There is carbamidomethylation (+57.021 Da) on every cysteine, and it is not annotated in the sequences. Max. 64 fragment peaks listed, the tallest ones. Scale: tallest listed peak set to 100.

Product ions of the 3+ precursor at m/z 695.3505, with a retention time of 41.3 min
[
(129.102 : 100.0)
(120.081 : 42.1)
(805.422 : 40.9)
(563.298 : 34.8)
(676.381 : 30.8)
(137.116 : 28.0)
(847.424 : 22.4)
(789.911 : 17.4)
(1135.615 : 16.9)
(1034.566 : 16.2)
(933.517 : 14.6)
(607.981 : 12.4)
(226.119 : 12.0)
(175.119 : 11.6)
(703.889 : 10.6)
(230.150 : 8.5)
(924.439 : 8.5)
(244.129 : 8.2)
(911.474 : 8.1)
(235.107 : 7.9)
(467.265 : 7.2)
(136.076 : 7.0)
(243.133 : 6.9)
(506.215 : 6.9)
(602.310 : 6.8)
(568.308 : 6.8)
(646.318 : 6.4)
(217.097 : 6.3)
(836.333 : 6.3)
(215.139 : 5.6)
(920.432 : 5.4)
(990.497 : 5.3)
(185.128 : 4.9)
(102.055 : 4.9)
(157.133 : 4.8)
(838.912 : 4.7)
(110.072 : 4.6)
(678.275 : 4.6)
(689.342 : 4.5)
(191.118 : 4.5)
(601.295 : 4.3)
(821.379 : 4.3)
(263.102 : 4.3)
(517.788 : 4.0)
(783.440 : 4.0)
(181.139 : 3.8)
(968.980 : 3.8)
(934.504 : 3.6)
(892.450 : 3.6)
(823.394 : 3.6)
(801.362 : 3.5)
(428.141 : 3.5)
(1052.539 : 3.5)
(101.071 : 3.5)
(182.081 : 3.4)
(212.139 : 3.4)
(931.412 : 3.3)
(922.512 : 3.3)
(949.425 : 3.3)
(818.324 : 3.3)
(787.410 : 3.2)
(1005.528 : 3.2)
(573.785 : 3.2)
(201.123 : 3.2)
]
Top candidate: FDKDGDGTITTKELGTVMR (99%)
Formula: C88H146N24O32S | Calculated monoisotopic mass: 2083.0256 Da | Bonds covered: 13 of 18 | Order not shown by the fragments: G5-D6, G7-T8, G15-M18
Annotation:
[
(129.102 : 100.0) n/a
(120.081 : 42.1) Imm-F
(805.422 : 40.9) y7
(563.298 : 34.8) y5
(676.381 : 30.8) y6
(137.116 : 28.0) n/a
(847.424 : 22.4) y16++
(789.911 : 17.4) y15++
(1135.615 : 16.9) y10
(1034.566 : 16.2) y9
(933.517 : 14.6) y8
(607.981 : 12.4) y17+++
(226.119 : 12.0) n/a
(175.119 : 11.6) y1
(703.889 : 10.6) y13++
(230.150 : 8.5) internal TK
(924.439 : 8.5) n/a
(244.129 : 8.2) internal DK
(911.474 : 8.1) y17++
(235.107 : 7.9) a2
(467.265 : 7.2) y8++
(136.076 : 7.0) n/a
(243.133 : 6.9) internal EL
(506.215 : 6.9) n/a
(602.310 : 6.8) n/a
(568.308 : 6.8) y10++
(646.318 : 6.4) n/a
(217.097 : 6.3) n/a
(836.333 : 6.3) b8
(215.139 : 5.6) internal TI
(920.432 : 5.4) n/a
(990.497 : 5.3) n/a
(185.128 : 4.9) n/a
(102.055 : 4.9) Imm-E
(157.133 : 4.8) n/a
(838.912 : 4.7) y16-NH3++
(110.072 : 4.6) n/a
(678.275 : 4.6) b6
(689.342 : 4.5) precursor-H2O+++
(191.118 : 4.5) n/a
(601.295 : 4.3) n/a
(821.379 : 4.3) n/a
(263.102 : 4.3) b2
(517.788 : 4.0) y9++
(783.440 : 4.0) n/a
(181.139 : 3.8) n/a
(968.980 : 3.8) y18++
(934.504 : 3.6) n/a
(892.450 : 3.6) n/a
(823.394 : 3.6) n/a
(801.362 : 3.5) n/a
(428.141 : 3.5) n/a
(1052.539 : 3.5) n/a
(101.071 : 3.5) n/a
(182.081 : 3.4) n/a
(212.139 : 3.4) internal TK-H2O
(931.412 : 3.3) b9-H2O
(922.512 : 3.3) n/a
(949.425 : 3.3) b9
(818.324 : 3.3) b8-H2O
(787.410 : 3.2) y7-H2O
(1005.528 : 3.2) n/a
(573.785 : 3.2) n/a
(201.123 : 3.2) internal TV
]
Further peaks fit a co-eluting peptide: RLSEDYGVLKTDEGIAYR (3+), giving b5 601.295, b7 821.379, y7 823.394, y8 924.439, y9 1052.539

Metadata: Source species: Homo sapiens. The sample: strain: MCF-7; material: cell lysate; method: SILAC, Q Exactive; silac pair: MCF-7 vs MCF-7 control. The fragments were produced by HCD.